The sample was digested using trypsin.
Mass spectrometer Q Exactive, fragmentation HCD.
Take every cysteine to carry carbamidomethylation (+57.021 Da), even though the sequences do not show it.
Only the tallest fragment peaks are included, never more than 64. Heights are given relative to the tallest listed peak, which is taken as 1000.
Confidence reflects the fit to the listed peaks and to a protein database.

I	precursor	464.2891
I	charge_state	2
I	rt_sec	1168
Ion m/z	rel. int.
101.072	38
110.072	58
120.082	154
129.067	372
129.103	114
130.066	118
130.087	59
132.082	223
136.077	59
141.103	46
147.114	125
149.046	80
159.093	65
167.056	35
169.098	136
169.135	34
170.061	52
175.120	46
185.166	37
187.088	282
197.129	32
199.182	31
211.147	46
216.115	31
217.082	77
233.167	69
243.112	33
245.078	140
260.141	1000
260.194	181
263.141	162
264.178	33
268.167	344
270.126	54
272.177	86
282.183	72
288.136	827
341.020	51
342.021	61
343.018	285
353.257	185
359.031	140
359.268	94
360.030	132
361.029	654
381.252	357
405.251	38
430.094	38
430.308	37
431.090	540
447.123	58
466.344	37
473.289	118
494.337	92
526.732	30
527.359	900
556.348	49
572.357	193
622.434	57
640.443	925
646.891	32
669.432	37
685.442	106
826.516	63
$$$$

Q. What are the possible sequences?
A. TWLPAVIK (99%)

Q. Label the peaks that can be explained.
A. 147.114 (y_1); 359.268 (y_3); 430.308 (y_4); 527.359 (y_5); 640.443 (y_6); 826.516 (y_7); 288.136 (b_2); 129.103 (y_1-H2O); 130.087 (y_1-NH3); 405.251 (y_7-NH3^2); 270.126 (b_2-H2O); 260.141 (a_2); 141.103 (internal-PA-CO); 169.098 (internal-PA); 211.147 (internal-LP); 268.167 (internal-PAV); 282.183 (internal-LPA); 381.252 (internal-LPAV); 159.093 (imm(W))

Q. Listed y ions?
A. y1, y3, y4, y5, y6 and y7.

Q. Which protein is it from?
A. Ras GTPase-activating-like protein IQGAP3 (IQGAP3, Q86VI3), residues 759 to 766.

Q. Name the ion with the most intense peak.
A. The m/z 260.141 peak is a_2, meaning the first 2 residues (TW), charge 1+, minus CO.

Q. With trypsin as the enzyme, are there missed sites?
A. Missed cleavages: none.